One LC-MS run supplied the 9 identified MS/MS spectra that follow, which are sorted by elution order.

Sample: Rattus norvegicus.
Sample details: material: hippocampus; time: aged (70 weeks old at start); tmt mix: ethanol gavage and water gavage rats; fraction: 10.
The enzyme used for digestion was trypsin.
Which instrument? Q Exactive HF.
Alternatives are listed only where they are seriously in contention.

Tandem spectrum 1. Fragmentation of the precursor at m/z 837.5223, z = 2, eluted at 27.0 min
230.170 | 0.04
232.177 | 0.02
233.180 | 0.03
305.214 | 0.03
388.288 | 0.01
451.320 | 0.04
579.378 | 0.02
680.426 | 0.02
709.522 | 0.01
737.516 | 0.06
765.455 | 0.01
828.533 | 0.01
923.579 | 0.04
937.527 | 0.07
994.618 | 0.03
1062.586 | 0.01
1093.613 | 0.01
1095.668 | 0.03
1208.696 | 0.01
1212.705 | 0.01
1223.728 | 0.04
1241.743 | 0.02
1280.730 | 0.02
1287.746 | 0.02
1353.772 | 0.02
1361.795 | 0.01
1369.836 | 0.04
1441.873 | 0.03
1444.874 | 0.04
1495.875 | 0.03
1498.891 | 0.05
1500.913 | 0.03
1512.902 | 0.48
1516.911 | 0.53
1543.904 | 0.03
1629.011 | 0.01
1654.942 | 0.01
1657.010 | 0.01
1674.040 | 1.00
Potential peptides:
#1 [TMTpro]-K[TMTpro]GEATQK[TMTpro]	strong, 90%
Modified residues: a TMTpro tag on the N-terminus, a TMTpro tag on K1 and a TMTpro tag on K7 | Precursor error: +0.4 ppm | Neutral mass: 1673.030 Da | Order not fixed by the main ion series: G2-E3
Matched peaks:
ion	m/z
whole tag	305.214
y1	451.320
y2	579.378
y3	680.426
a1	709.522
b1	737.516
b3	923.579
y6	937.527
b4	994.618
b5	1095.668
b6	1223.728
p	1674.040

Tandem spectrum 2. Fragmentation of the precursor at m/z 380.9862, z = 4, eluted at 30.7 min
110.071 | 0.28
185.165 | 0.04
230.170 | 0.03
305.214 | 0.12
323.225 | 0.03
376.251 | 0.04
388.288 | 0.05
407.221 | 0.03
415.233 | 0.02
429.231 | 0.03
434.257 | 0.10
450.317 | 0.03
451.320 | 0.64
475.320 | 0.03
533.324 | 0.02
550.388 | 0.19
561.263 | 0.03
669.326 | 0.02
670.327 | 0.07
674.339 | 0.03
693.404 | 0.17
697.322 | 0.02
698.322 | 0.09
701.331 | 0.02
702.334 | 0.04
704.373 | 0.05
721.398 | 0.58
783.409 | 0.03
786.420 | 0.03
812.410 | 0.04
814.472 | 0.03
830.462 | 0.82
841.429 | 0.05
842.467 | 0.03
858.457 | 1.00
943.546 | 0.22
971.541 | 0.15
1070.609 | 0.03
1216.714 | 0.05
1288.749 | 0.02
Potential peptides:
#1 [TMTpro]-RMEHLVK[TMTpro]	very strong, 98%
Modified residues: a TMTpro tag on the N-terminus and a TMTpro tag on K7 | Precursor error: +0.2 ppm | Neutral mass: 1519.916 Da | Order not fixed by the main ion series: R1-E3
Matched peaks:
ion	m/z
immonium H	110.071
whole tag	305.214
y1	451.320
y2	550.388
a3	693.404
b3-NH3	704.373
b3	721.398
a4	830.462
b4-NH3	841.429
b4	858.457
a5	943.546
b5	971.541
b6	1070.609

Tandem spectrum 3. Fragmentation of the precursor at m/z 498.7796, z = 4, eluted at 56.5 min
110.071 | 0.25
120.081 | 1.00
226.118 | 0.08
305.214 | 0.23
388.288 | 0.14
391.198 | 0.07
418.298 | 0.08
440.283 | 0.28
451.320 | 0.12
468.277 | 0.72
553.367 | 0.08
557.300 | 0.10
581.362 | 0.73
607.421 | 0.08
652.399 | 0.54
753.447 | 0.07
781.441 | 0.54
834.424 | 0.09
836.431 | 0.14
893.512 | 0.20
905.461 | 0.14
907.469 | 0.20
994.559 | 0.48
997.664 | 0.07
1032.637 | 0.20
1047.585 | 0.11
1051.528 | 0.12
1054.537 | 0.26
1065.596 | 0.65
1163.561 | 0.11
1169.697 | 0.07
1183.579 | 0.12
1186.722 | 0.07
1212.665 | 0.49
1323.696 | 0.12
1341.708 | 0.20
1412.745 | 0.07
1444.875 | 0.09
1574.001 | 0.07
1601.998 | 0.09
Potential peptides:
#1 [TMTpro]-NM[Oxidation]TLFSDLVAEK[TMTpro]	strong, 90%
Modified residues: a TMTpro tag on the N-terminus, oxidation on M2 and a TMTpro tag on K12 | Precursor error: -0.1 ppm | Neutral mass: 1991.089 Da | Order not fixed by the main ion series: N1-L4, S6-V9
Matched peaks:
ion	m/z
immonium F	120.081
whole tag	305.214
y1	451.320
y7-H2O	1047.585
y7	1065.596
y8	1212.665
b9-H2O	1323.696
b9	1341.708
b10	1412.745

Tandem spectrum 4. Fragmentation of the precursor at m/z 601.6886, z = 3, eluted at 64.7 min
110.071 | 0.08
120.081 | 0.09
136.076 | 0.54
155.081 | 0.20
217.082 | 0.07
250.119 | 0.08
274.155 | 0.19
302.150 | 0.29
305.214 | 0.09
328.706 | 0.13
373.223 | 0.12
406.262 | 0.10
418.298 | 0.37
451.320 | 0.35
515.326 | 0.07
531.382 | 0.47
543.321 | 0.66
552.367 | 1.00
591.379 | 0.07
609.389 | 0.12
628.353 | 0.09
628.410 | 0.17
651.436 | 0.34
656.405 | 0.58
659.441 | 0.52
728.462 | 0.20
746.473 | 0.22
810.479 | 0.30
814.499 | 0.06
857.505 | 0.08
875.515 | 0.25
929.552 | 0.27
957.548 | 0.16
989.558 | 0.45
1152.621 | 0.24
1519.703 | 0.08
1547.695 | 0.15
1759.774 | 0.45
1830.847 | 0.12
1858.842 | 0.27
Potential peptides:
#1 [TMTpro]-LLQSENYVTK[TMTpro]	very strong, 99%
Modified residues: a TMTpro tag on the N-terminus and a TMTpro tag on K10 | Precursor error: +0.3 ppm | Neutral mass: 1802.044 Da | Order not fixed by the main ion series: none
Matched peaks:
ion	m/z
immonium Y	136.076
int SE	217.082
whole tag	305.214
b1	418.298
y1	451.320
b2	531.382
y2	552.367
y3	651.436
b3	659.441
b4-H2O	728.462
b4	746.473
y4	814.499
b5-H2O	857.505
b5	875.515
b6	989.558
b7	1152.621

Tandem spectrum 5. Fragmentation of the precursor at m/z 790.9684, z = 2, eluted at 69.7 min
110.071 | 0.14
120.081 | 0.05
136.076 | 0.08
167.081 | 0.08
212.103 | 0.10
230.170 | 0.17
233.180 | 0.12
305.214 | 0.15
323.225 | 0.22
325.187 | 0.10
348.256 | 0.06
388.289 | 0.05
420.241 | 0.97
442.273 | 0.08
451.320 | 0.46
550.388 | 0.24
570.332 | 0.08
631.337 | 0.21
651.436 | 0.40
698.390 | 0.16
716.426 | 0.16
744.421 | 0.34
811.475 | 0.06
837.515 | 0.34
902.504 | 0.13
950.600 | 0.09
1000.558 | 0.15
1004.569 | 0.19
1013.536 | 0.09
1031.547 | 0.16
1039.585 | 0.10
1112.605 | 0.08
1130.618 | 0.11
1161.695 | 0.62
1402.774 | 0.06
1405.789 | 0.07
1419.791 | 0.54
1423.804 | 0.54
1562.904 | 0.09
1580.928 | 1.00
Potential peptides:
#1 [TMTpro]-DPNLWTVK[TMTpro]	very strong, 99%
Modified residues: a TMTpro tag on the N-terminus and a TMTpro tag on K8 | Precursor error: +0.2 ppm | Neutral mass: 1579.922 Da | Order not fixed by the main ion series: P2-N3
Matched peaks:
ion	m/z
int PN	212.103
whole tag	305.214
int PNL	325.187
b1	420.241
y1	451.320
y2	550.388
b3	631.337
y3	651.436
a4	716.426
b4	744.421
y4	837.515
y5	950.600
b6-H2O	1013.536
b6	1031.547
b7-H2O	1112.605
b7	1130.618
y7	1161.695
p	1580.928

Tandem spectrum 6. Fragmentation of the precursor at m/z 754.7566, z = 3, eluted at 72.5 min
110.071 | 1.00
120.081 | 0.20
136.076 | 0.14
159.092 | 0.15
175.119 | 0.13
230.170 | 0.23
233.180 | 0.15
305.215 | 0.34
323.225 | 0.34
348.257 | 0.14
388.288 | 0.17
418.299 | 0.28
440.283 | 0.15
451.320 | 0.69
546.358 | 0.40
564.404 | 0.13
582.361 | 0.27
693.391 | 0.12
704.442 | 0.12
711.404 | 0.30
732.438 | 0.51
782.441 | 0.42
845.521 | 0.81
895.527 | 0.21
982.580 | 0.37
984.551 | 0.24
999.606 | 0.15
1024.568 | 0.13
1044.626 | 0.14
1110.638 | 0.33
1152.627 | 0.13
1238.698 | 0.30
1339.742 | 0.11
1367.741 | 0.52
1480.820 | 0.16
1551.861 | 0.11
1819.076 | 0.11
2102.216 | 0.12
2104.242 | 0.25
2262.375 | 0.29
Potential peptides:
#1 [TMTpro]-LQWLHQQELAEMK[TMTpro]	very strong, 99%
Modified residues: a TMTpro tag on the N-terminus and a TMTpro tag on K13 | Precursor error: -0.3 ppm | Neutral mass: 2261.248 Da | Order not fixed by the main ion series: none
Matched peaks:
ion	m/z
immonium H	110.071
immonium W	159.092
whole tag	305.215
b1	418.299
y1	451.320
b2	546.358
y2	582.361
y3-H2O	693.391
a3	704.442
y3	711.404
b3	732.438
y4	782.441
b4	845.521
y5	895.527
b5	982.580
y6	1024.568
b6	1110.638
y7	1152.627
b7	1238.698
a8	1339.742
b8	1367.741
b9	1480.820
b10	1551.861

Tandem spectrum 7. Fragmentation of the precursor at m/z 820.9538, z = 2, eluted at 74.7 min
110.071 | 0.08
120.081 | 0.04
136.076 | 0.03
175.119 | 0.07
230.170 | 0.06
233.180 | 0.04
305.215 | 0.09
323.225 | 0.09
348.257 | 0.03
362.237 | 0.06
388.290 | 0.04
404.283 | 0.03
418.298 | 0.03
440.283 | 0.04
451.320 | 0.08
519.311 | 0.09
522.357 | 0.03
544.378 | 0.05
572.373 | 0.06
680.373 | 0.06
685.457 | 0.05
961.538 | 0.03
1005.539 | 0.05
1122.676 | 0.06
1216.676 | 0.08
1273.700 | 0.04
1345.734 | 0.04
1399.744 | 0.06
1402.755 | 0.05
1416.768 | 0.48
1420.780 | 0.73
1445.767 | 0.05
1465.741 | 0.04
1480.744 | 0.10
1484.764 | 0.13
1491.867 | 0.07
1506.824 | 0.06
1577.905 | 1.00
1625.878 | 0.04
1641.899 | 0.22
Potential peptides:
#1 [TMTpro]-GPILM[Oxidation]ELQTYR	strong, 90%
Modified residues: a TMTpro tag on the N-terminus and oxidation on M5 | Precursor error: +0.1 ppm | Neutral mass: 1639.893 Da | Order not fixed by the main ion series: P2-I3, M5-E6, L7-Y10
Matched peaks:
ion	m/z
immonium Y	136.076
y1	175.119
whole tag	305.215
b1	362.237
a3	544.378
b3	572.373
y5	680.373
b4	685.457
b6	961.538
y8-CH4SO	1005.539

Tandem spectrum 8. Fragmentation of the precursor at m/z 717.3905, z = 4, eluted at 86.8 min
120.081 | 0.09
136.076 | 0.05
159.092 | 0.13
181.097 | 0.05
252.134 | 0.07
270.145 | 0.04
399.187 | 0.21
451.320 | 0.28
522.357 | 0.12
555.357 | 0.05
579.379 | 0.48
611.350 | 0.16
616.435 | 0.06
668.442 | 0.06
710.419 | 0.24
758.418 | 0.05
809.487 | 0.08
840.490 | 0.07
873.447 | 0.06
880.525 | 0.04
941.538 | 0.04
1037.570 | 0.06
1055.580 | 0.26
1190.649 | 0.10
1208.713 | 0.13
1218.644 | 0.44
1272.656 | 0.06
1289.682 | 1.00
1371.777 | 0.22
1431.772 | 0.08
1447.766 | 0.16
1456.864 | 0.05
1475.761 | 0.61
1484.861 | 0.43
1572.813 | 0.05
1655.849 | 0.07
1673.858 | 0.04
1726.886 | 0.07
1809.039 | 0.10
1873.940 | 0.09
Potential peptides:
#1 [TMTpro]-HLLGDTNYAWPTAEIAVMGAK[TMTpro]	very strong, 99%
Modified residues: a TMTpro tag on the N-terminus and a TMTpro tag on K21 | Precursor error: -0.5 ppm | Neutral mass: 2865.533 Da | Order not fixed by the main ion series: H1-L2, G4-D5, A13-E14
Matched peaks:
ion	m/z
immonium Y	136.076
immonium W	159.092
int PTA-H2O	252.134
int PTA	270.145
int PTAE	399.187
y1	451.320
y2	522.357
b2	555.357
y3	579.379
b3	668.442
y4	710.419
y5	809.487
b5	840.490
y6	880.525
b6	941.538
b7-H2O	1037.570
b7	1055.580
a8	1190.649
b8	1218.644
b9-NH3	1272.656
b9	1289.682
a10	1447.766
b10	1475.761
b11	1572.813
b12-H2O	1655.849
b12	1673.858
b13-H2O	1726.886
b14	1873.940

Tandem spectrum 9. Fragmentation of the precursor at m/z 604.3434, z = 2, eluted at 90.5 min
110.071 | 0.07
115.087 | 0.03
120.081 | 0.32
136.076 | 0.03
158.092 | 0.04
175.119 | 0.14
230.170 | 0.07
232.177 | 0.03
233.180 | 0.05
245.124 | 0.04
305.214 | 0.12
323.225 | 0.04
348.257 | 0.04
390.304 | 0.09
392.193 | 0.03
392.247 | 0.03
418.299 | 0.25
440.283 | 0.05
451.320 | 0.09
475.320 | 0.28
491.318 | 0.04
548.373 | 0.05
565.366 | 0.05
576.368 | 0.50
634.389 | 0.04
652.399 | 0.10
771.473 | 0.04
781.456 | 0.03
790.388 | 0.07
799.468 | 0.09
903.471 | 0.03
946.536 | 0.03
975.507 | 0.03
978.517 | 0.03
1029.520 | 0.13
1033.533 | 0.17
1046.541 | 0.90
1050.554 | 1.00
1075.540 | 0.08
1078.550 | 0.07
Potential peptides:
#1 [TMTpro]-LFSFFSR	very strong, 99%
Modified residues: a TMTpro tag on the N-terminus | Precursor error: +0.1 ppm | Neutral mass: 1206.672 Da | Order not fixed by the main ion series: none
Matched peaks:
ion	m/z
immonium F	120.081
y1-NH3	158.092
y1	175.119
y2-NH3	245.124
whole tag	305.214
a1	390.304
y3-NH3	392.193
b1	418.299
b2	565.366
b3-H2O	634.389
b3	652.399
a4	771.473
b4-H2O	781.456
y6	790.388
b4	799.468
b5	946.536